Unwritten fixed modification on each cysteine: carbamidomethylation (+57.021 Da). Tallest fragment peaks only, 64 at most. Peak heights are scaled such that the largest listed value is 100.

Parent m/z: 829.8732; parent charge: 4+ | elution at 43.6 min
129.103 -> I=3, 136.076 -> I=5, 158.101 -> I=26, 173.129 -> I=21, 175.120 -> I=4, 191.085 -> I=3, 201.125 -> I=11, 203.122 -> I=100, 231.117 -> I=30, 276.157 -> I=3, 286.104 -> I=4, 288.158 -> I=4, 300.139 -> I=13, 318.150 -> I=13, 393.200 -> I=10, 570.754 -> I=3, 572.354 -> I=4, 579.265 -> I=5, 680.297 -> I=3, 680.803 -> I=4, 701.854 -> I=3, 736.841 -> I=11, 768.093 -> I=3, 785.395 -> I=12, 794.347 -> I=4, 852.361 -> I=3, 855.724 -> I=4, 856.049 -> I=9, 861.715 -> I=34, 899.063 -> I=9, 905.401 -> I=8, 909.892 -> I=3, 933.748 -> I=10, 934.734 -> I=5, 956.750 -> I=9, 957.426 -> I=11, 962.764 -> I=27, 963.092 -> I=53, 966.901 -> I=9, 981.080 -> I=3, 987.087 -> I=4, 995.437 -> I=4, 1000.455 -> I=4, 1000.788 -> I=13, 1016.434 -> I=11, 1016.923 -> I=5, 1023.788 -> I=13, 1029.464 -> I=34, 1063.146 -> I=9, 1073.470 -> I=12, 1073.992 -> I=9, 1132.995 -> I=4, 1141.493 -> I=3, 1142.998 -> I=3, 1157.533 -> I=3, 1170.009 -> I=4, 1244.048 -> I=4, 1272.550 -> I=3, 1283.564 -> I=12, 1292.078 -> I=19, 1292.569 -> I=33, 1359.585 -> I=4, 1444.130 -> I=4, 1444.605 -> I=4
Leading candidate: MVSISSEPFGHLVDDDDISDQEDHRSEEK, probability 0.99
Mods: none | Calculated mass: 3315.4474 Da | Mass error: +4.9 ppm | Intensity explained: 72% | Protein match: EARP and GARP complex-interacting protein 1 (EIPR1, Q53HC9) | Residues: 302-330 | Organism: Homo sapiens | Observed mass: 3315.464 Da
Annotation:
129.103 -> I=3 "y1-H2O", 136.076 -> I=5 "?", 158.101 -> I=26 "?", 173.129 -> I=21 "internal-SI-CO", 175.120 -> I=4 "?", 191.085 -> I=3 "?", 201.125 -> I=11 "internal-SI", 203.122 -> I=100 "a2", 231.117 -> I=30 "b2", 276.157 -> I=3 "y2", 286.104 -> I=4 "?", 288.158 -> I=4 "internal-SIS", 300.139 -> I=13 "b3-H2O", 318.150 -> I=13 "b3", 393.200 -> I=10 "y6(2+)", 570.754 -> I=3 "y9-NH3(2+)", 572.354 -> I=4 "?", 579.265 -> I=5 "y9(2+)", 680.297 -> I=3 "y11(2+)", 680.803 -> I=4 "y11(2+) iso1", 701.854 -> I=3 "?", 736.841 -> I=11 "y12(2+)", 768.093 -> I=3 "?", 785.395 -> I=12 "y6", 794.347 -> I=4 "y13(2+)", 852.361 -> I=3 "?", 855.724 -> I=4 "?", 856.049 -> I=9 "?", 861.715 -> I=34 "y22(3+)", 899.063 -> I=9 "?", 905.401 -> I=8 "?", 909.892 -> I=3 "?", 933.748 -> I=10 "y24(3+)", 934.734 -> I=5 "?", 956.750 -> I=9 "?", 957.426 -> I=11 "?", 962.764 -> I=27 "y25(3+)", 963.092 -> I=53 "y25(3+) iso1", 966.901 -> I=9 "y16(2+)", 981.080 -> I=3 "?", 987.087 -> I=4 "?", 995.437 -> I=4 "?", 1000.455 -> I=4 "y26(3+)", 1000.788 -> I=13 "?", 1016.434 -> I=11 "y17(2+)", 1016.923 -> I=5 "?", 1023.788 -> I=13 "?", 1029.464 -> I=34 "y8", 1063.146 -> I=9 "?", 1073.470 -> I=12 "?", 1073.992 -> I=9 "?", 1132.995 -> I=4 "y19-NH3(2+)", 1141.493 -> I=3 "y19(2+)", 1142.998 -> I=3 "?", 1157.533 -> I=3 "y9", 1170.009 -> I=4 "y20(2+)", 1244.048 -> I=4 "?", 1272.550 -> I=3 "y10", 1283.564 -> I=12 "y22-NH3(2+)", 1292.078 -> I=19 "y22(2+)", 1292.569 -> I=33 "y22(2+) iso1", 1359.585 -> I=4 "y11", 1444.130 -> I=4 "?", 1444.605 -> I=4 "?"

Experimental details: Taxon: Homo sapiens. Note that fragmentation was by HCD.